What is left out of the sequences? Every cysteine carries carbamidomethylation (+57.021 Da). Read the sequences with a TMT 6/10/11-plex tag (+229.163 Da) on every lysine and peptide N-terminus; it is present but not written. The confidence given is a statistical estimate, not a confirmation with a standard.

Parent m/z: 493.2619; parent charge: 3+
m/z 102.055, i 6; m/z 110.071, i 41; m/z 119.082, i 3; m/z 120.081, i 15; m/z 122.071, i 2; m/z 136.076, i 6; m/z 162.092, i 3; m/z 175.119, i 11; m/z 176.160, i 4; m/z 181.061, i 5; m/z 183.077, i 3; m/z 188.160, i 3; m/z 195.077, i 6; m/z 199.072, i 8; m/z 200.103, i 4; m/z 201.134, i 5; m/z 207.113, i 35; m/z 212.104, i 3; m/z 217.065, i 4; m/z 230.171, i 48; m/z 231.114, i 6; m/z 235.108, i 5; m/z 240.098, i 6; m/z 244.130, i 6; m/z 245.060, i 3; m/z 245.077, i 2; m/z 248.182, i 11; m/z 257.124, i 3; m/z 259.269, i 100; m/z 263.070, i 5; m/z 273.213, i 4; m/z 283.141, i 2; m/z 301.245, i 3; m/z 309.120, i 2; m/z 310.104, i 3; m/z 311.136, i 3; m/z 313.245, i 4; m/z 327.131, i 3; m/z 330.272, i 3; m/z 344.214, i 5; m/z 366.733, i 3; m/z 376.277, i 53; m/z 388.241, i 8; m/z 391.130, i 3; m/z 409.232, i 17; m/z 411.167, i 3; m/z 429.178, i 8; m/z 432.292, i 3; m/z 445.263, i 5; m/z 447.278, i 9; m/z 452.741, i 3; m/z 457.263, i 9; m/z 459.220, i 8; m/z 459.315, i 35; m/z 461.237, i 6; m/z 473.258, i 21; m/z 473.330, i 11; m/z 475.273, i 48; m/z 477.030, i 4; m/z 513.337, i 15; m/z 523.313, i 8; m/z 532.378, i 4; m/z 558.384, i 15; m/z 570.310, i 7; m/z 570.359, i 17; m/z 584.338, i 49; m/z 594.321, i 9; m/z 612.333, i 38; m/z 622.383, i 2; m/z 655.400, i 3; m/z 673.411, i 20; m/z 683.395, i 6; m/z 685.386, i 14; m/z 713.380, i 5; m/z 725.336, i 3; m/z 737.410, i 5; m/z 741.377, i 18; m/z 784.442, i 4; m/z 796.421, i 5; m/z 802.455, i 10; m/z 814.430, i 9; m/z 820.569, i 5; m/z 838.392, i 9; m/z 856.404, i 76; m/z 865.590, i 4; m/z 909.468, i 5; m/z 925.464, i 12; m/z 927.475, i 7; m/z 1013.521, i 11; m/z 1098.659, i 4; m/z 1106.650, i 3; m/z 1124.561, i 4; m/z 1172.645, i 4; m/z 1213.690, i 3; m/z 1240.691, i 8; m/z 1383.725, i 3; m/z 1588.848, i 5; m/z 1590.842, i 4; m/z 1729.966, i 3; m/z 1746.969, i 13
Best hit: GTSHEDVM[+15.9949]K 0.99
Precursor error: -0.6 ppm
Bonds covered: 7 of 8
Taxon: Bacillus subtilis
Peak annotations: 376.277 y1 +K, 523.313 y2 +M[+15.9949], 622.383 y3 +V, 737.410 y4 +D, 388.241 b2 +GT, 475.273 b3 +S, 612.333 b4 +H, 741.377 b5 +E, 856.404 b6 +D, 459.315 y2-CH4SO, 558.384 y3-CH4SO, 673.411 y4-CH4SO, 802.455 y5-CH4SO, 457.263 b3-H2O, 594.321 b4-H2O, 838.392 b6-H2O, 447.278 a3, 584.338 a4, 713.380 a5, 102.055 E immonium, 110.071 H immonium, 230.171 intact tag

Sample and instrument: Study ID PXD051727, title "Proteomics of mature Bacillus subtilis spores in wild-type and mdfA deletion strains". This sample is of Bacillus subtilis PY79 origin. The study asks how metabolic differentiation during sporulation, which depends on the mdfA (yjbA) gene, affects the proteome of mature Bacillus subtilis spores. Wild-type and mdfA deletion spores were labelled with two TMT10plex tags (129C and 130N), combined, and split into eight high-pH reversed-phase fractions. Recorded for this sample: strain: PY79; material: mature spores; extract: high pH reversed-phase peptide fraction; fraction: 1. Proteolysis was carried out with trypsin. Instrument: Orbitrap Fusion.